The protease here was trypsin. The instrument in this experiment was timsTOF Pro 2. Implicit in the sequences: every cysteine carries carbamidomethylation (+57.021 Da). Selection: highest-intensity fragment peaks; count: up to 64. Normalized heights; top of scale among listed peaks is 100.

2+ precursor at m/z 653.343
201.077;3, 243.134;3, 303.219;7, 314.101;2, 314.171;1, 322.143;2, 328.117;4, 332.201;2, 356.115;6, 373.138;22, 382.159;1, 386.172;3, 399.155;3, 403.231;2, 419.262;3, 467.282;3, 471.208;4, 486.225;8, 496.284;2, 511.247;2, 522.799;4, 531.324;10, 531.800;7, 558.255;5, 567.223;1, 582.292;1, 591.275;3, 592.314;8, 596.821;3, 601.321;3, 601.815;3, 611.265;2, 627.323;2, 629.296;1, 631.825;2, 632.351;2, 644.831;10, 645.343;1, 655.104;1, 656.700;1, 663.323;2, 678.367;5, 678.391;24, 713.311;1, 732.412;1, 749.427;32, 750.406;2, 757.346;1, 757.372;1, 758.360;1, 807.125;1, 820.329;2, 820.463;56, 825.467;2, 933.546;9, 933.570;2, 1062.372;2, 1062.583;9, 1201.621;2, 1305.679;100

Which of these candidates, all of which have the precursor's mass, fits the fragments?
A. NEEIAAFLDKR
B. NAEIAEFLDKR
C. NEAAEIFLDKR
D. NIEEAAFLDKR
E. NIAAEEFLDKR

Candidate A, NEEIAAFLDKR. b and y ions matched to peaks: 11 for A, 4 for B, 7 for C, 6 for D and 3 for E.

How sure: near certain, 99%
Ions assigned: 303.22 (y2) | 531.32 (y4) | 678.39 (y5) | 749.43 (y6) | 820.46 (y7) | 933.55 (y8) | 467.28 (y8++) | 1062.58 (y9) | 531.80 (y9++) | 373.14 (b3) | 486.23 (b4) | 732.41 (y6-NH3) | 522.80 (y9-H2O++) | 356.12 (b3-NH3) | 611.27 (b6-NH3) | 757.35 (b7-H2O) | 644.83 (prec-NH3++) | 1305.68 (prec) | 243.13 (int EI) | 314.17 (int EIA) | 403.23 (int IAAF)